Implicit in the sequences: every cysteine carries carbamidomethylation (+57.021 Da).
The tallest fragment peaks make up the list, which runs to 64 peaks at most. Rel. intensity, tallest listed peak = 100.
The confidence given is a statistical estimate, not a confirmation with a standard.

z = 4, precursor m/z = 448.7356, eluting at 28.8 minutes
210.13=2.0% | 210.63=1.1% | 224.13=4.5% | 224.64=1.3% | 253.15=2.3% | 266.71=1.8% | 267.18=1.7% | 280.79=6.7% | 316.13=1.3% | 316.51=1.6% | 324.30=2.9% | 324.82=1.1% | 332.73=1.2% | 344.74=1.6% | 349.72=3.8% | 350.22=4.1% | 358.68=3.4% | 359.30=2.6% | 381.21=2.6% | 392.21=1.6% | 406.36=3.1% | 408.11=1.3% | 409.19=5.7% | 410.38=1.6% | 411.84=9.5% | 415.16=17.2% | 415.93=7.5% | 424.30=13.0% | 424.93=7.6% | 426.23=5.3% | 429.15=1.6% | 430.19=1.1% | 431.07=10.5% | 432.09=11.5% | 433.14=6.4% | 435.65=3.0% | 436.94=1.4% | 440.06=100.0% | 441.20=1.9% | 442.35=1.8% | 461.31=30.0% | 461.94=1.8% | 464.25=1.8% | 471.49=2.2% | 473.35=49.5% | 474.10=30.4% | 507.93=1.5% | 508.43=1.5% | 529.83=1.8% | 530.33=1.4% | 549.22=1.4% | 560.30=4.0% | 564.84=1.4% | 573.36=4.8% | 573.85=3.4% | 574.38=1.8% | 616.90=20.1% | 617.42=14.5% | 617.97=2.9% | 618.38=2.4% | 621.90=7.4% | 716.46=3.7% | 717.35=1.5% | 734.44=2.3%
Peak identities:
| m/z | ion |
|---|---|
| 253.15 | b(2) |
| 350.22 | b(3) |
| 411.84 | y(10)³⁺ |
| 415.16 | b(8)-H2O²⁺ |
| 424.30 | b(8)²⁺ |
| 473.35 | y(7)²⁺ |
| 560.30 | b(5) |
| 573.36 | y(9)²⁺ |
| 616.90 | y(10)²⁺ |
| 734.44 | b(7) |
Candidate: HDPPLSSIPCLHYKK
Estimated confidence: firm, 99%
Also possible: none close
PTMs: only the fixed ones
Chemical formula: C81H126N22O22S
Calculated mass: 1790.9138 Da
Precursor error: -0.3 ppm
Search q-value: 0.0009
Protein: Microprocessor complex subunit DGCR8 (DGCR8, Q8WYQ5)
Location: 343-357
Order taken from the database: H1-D2, P4-L5, P9-K15

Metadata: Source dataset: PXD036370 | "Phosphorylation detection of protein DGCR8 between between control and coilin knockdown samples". This sample is of Homo sapiens origin. Digestion enzyme: trypsin. For these measurements the instrument was Orbitrap Fusion and fragmentation was done by CID. Low-resolution MS/MS; allow 0.5 m/z on fragment masses.